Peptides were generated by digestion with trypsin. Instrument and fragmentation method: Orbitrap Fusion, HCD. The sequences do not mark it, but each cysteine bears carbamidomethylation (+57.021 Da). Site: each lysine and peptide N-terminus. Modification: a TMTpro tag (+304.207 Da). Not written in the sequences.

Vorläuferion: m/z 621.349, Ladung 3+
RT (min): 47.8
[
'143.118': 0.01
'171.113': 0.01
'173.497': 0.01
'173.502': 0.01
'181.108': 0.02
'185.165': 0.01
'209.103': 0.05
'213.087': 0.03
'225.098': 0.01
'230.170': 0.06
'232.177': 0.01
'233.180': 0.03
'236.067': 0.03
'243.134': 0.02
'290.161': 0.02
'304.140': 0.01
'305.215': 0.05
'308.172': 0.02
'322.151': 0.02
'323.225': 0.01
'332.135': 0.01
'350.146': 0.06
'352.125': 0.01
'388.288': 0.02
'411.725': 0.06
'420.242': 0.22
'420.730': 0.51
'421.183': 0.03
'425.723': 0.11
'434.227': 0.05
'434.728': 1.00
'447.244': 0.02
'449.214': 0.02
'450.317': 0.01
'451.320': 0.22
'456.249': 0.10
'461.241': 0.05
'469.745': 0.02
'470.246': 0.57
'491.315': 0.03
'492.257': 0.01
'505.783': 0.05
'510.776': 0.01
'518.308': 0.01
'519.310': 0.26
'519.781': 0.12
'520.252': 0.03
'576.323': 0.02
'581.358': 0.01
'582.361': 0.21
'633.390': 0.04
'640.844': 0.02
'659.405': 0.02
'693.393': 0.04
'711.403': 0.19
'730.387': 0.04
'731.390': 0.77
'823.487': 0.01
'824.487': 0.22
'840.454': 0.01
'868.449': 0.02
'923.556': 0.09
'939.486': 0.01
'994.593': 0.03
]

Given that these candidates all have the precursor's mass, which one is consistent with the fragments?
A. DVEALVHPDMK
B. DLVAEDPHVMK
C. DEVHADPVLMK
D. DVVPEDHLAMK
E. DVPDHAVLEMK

E = DVPDHAVLEMK. Series b and y, matched ions: 5 for A, 4 for B, 4 for C, 5 for D and 16 for E.

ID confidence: very high
Peaks accounted for: [(451.32, "y1"), (582.36, "y2"), (711.40, "y3"), (824.49, "y4"), (923.56, "y5"), (994.59, "y6"), (420.24, "b1"), (519.31, "b2"), (731.39, "b4"), (868.45, "b5"), (434.73, "b5^2+"), (939.49, "b6"), (470.25, "b6^2+"), (519.78, "b7^2+"), (576.32, "b8^2+"), (640.84, "b9^2+"), (693.39, "y3-H2O"), (425.72, "b5-H2O^2+"), (461.24, "b6-H2O^2+"), (510.78, "b7-H2O^2+"), (491.32, "a2"), (840.45, "a5"), (143.12, "internal-AV-CO"), (171.11, "internal-AV"), (181.11, "internal-HA-CO"), (209.10, "internal-HA"), (213.09, "internal-PD"), (243.13, "internal-LE"), (308.17, "internal-HAV"), (350.15, "internal-PDH"), (421.18, "internal-PDHA"), (449.21, "internal-VPDH"), (520.25, "internal-PDHAV"), (305.22, "intact tag")]